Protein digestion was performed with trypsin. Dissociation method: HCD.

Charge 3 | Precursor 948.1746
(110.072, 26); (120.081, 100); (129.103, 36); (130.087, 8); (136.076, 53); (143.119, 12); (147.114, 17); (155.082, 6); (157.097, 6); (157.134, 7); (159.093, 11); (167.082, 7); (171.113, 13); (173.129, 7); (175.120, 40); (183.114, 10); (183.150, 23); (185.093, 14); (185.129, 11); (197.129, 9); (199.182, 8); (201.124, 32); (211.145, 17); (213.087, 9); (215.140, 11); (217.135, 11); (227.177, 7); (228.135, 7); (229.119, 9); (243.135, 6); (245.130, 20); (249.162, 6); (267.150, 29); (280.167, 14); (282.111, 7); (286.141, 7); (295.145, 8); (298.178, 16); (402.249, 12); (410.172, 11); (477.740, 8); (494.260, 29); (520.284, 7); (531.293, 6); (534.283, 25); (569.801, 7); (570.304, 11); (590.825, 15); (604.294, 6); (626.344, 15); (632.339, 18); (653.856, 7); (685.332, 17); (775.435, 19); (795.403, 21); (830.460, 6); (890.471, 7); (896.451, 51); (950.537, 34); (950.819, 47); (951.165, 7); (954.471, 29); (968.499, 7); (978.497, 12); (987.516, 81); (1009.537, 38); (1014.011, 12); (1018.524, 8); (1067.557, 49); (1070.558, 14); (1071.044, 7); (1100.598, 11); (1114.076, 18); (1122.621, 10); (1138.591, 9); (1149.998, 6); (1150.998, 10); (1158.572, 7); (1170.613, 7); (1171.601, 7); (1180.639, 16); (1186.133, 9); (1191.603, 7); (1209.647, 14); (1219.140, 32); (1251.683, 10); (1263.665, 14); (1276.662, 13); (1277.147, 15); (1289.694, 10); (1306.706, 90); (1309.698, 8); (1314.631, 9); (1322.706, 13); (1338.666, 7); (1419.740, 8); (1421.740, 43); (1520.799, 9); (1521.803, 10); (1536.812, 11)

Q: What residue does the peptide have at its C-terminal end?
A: Arginine (R).

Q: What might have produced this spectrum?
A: GVYLHDPTALLAAVDPSLITYTEGAVR [99%]

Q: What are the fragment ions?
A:
110.072 imm(H)
129.103 a2
136.076 imm(Y)
143.119 AV-CO internal
157.097 b2
157.134 AL-CO internal
167.082 PS-H2O internal
171.113 AV internal
173.129 SL-CO internal
175.120 y1
183.114 SL-H2O internal
185.093 PS internal
185.129 AL internal
197.129 IT-H2O internal
199.182 LL-CO internal
201.124 SL internal
213.087 DP internal
215.140 IT internal
227.177 LL internal
228.135 GAV internal
280.167 PSL-H2O internal
286.141 AVD internal
298.178 PSL internal
402.249 y4
477.740 b9 2+
531.293 y5
534.283 b10 2+
570.304 b5
590.825 b11 2+
626.344 b12 2+
632.339 y6
653.856 y12 2+
685.332 b6
795.403 y7
896.451 y8
954.471 b9
1009.537 y9
1067.557 b10
1122.621 y10
1180.639 b11
1209.647 y11
1251.683 b12
1306.706 y12
1322.706 b13
1421.740 y13
1520.799 y14
1521.803 y14 13C
1536.812 b15

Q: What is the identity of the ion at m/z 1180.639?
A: m/z 1180.639, ion b11, the first 11 residues (GVYLHDPTALL), charge 1+.

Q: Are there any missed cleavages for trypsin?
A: No.